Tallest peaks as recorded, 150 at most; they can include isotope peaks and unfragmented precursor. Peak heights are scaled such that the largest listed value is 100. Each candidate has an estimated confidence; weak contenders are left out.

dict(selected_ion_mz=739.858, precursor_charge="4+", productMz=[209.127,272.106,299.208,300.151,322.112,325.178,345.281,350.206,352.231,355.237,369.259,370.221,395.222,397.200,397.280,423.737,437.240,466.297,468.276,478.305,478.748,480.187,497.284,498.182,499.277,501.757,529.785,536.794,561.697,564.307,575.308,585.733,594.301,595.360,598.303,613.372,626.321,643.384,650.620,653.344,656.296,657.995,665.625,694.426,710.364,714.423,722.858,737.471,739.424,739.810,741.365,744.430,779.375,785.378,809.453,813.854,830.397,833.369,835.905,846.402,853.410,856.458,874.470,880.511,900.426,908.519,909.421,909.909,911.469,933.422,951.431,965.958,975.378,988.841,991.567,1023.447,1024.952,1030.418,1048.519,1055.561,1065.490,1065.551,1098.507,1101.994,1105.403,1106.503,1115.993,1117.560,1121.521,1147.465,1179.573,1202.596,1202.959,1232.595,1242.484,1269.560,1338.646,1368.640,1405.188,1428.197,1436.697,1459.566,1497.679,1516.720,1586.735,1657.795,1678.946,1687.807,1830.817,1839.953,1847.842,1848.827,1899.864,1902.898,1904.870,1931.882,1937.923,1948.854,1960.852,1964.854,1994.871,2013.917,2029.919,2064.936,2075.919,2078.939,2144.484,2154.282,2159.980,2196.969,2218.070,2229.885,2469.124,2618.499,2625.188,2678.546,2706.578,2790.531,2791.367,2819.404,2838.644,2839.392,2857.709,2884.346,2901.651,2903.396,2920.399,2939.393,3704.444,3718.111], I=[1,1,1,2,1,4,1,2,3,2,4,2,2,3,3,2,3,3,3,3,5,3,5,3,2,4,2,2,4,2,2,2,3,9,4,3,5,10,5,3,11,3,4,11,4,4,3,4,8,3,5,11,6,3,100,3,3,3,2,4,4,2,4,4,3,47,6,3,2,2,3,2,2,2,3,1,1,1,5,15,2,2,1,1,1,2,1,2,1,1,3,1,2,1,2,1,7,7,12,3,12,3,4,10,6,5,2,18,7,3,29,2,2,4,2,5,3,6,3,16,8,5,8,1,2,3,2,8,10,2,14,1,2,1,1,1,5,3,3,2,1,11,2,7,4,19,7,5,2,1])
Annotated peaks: 809.453 = b7, 908.519 = b8, 1055.561 = b9, 694.426 = b6, 1516.720 = b13-18, 595.360 = b5, 2029.919 = b17, 369.259 = b3, 785.378 = y11^2, 352.231 = b3-17, 951.431 = y14^2, 1065.490 = y16-18^2, 1121.521 = b19-18^2, 1024.952 = y15^2
Best candidate: LVRPEVDVM[Oxidation]C[Carbamidomethyl]TAFHDNEETFLK[Hex]K
Confidence in the match: 0.25
Could also be: LVRPEVDVM[Oxidation]C[Carbamidomethyl]TAFHDNEETFLKK[Hex] (prob. 0.10)
The doubt is over which residue is modified.

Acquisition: The sample analysed here came from Homo sapiens. Cleavage enzyme: trypsin. Source instrument: timsTOF Pro. These are deconvoluted peaks, so an ion of higher charge, the precursor included, can appear at its 1+ m/z.